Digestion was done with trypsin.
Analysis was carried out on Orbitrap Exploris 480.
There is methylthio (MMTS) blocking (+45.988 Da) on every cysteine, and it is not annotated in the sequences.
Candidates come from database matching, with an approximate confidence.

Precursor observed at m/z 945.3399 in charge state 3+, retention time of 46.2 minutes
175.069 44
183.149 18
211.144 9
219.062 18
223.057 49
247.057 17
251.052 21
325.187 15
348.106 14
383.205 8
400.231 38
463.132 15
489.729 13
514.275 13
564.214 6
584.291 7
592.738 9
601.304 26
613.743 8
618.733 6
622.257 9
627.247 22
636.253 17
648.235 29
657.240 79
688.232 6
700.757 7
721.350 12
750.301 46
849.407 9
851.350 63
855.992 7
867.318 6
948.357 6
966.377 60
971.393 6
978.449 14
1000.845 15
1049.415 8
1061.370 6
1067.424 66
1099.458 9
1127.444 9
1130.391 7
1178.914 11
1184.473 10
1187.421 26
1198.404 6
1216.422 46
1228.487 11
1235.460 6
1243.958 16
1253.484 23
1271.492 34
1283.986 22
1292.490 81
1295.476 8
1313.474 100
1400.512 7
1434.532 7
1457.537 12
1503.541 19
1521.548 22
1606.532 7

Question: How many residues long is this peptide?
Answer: It has 24 residues.

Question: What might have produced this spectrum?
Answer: TCPLNMQHQECGSPCTDTCSNPQR
Conf.: 99%
Alternative assignments: none found

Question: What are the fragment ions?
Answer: y3 (400.23), y4 (514.28), y5 (601.30), y6 (750.30), y7 (851.35), y8 (966.38), y9 (1067.42), y10 (1216.42), y11 (1313.47), y11^2 (657.24), y12 (1400.51), y12^2 (700.76), y13 (1457.54), y14 (1606.53), y17^2 (1000.85), y19^2 (1130.39), y20^2 (1187.42), y21^2 (1243.96), y22^2 (1292.49), b2 (251.05), b3 (348.11), b8 (971.39), b9 (1099.46), b10 (1228.49), b13 (1521.55), y3-17 (383.21), y8-18 (948.36), y9-18 (1049.42), y10-18 (1198.40), y11-18 (1295.48), y11-18^2 (648.24), y20-17^2 (1178.91), y21-17^2 (1235.46), y22-17^2 (1283.99), b13-18 (1503.54), a2 (223.06), int. PL-28 (183.15), int. PL (211.14), int. CP-28 (219.06), int. CP (247.06), int. PLN (325.19), int. PCTD (463.13), int. PLNMQ (584.29), int. PLNMQH (721.35)

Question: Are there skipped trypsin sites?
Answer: No.

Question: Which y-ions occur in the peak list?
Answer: y3, y4, y5, y6, y7, y8, y9, y10, y11, y12, y13, y14, y17, y19, y20, y21 and y22.

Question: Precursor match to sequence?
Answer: m/z (calc) = 945.3409; error = -1.0 ppm.